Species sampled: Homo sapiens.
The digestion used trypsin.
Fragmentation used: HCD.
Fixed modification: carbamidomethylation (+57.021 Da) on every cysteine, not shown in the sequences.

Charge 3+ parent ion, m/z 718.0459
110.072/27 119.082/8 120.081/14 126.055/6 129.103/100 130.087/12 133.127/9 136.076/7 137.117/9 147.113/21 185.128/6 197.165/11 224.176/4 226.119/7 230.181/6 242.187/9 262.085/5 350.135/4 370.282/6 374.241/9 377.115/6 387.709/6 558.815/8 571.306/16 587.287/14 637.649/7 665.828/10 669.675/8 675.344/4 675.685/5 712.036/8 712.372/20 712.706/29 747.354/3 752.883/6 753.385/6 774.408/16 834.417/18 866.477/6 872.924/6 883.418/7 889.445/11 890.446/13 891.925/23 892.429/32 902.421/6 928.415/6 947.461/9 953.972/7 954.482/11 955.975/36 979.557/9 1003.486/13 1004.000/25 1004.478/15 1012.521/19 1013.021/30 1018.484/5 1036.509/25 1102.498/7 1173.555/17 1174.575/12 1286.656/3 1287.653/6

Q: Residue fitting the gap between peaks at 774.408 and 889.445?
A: The distance between the peaks is 115.037, which fits the residue mass of aspartate (D), 115.027.

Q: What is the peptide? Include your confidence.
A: KLKDYAFIHFDERDGAVK - confident

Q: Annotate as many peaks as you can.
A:
110.072  immonium H
120.081  immonium F
129.103  y1-H2O
130.087  y1-NH3
136.076  immonium Y
147.113  y1
224.176  b2-H2O
242.187  b2
350.135  DYA internal
370.282  b3
374.241  y4
387.709  y7++
558.815  b9++
587.287  y10++
637.649  y16+++
675.344  y17+++
712.036  precursor-H2O+++
712.372  precursor-NH3+++
712.706  precursor-NH3+++ 13C
752.883  y13++
753.385  y13++ 13C
774.408  y7
834.417  y14++
866.477  b7
883.418  y15-NH3++
889.445  y8
891.925  y15++
892.429  y15++ 13C
947.461  y16-NH3++
953.972  b16++
954.482  b16++ 13C
955.975  y16++
979.557  b8
1004.000  y17-NH3++
1012.521  y17++
1013.021  y17++ 13C
1018.484  y9-H2O
1036.509  y9
1173.555  y10
1286.656  y11